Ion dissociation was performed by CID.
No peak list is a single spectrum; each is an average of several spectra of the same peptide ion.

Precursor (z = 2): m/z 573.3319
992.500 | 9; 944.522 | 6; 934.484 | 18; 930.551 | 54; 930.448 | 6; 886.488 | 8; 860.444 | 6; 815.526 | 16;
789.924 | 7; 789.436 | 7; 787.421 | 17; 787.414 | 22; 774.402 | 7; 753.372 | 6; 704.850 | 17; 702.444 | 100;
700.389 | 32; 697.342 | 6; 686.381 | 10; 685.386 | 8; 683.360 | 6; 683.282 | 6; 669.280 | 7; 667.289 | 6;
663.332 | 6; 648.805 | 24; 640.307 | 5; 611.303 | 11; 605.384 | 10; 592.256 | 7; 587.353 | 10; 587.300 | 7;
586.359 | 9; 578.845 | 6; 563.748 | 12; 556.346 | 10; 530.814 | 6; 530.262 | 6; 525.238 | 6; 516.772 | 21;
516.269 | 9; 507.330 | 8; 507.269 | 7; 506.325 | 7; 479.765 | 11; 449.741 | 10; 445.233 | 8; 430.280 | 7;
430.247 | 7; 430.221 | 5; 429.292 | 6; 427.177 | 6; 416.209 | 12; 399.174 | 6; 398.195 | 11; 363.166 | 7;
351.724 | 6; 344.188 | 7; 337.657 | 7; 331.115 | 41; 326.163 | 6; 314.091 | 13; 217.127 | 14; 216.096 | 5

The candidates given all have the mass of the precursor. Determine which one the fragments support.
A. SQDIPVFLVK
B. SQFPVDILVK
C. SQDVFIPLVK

It is A, SQDIPVFLVK. Matched b and y ions: 9 for A, 5 for B and 5 for C.

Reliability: almost certain
Explained peaks:
506.325 → y4
605.384 → y5 +V
702.444 → y6 +P
351.724 → y6^2
815.526 → y7 +I
930.551 → y8 +D
216.096 → b2 +SQ
331.115 → b3 +D
640.307 → b6 +IPV
314.091 → b3-NH3
427.177 → b4-NH3
326.163 → int. DIP
344.188 → int. PVF
556.346 → int. PVFLV